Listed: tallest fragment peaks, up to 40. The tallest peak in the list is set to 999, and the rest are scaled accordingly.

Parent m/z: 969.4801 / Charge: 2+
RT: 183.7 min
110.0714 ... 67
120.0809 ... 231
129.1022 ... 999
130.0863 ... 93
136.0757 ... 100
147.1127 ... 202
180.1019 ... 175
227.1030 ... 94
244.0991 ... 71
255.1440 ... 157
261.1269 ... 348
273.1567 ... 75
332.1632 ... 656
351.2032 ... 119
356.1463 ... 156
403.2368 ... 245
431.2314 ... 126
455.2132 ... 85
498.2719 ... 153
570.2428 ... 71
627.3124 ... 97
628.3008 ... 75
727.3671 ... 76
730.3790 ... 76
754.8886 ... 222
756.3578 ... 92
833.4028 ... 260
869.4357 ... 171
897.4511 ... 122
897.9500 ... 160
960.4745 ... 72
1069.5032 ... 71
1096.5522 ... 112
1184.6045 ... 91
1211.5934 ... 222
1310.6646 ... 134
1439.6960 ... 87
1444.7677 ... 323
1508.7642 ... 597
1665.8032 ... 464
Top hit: GSKPEEVDQVLEEFGFK, 99%
Chemical formula: C87H132N20O30
Bond coverage: 11 of 16
Measured neutral mass: 1936.946 Da
Stretches of unproven order: G1-S2, P4-E5, D8-V10, G15-F16
Matched peaks:
m/z 120.0809: imm F
m/z 129.1022: y1-H2O
m/z 130.0863: y1-NH3
m/z 147.1127: y1
m/z 255.1440: b3-H2O
m/z 273.1567: b3
m/z 351.2032: y3
m/z 356.1463: int. PEE
m/z 455.2132: int. PEEV
m/z 498.2719: y4
m/z 570.2428: int. PEEVD
m/z 627.3124: y5
m/z 628.3008: b6
m/z 727.3671: b7
m/z 756.3578: y6
m/z 833.4028: y14 2+
m/z 869.4357: y7
m/z 897.4511: y15 2+
m/z 897.9500: y15 2+ M+1
m/z 960.4745: parent-H2O 2+
m/z 1069.5032: b10
m/z 1211.5934: y10
m/z 1310.6646: y11
m/z 1439.6960: y12
m/z 1665.8032: y14

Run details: Sample source (organism): Homo sapiens. Sample details: method: Q Exactive, LC-MS/MS. Fragmentation mode: HCD.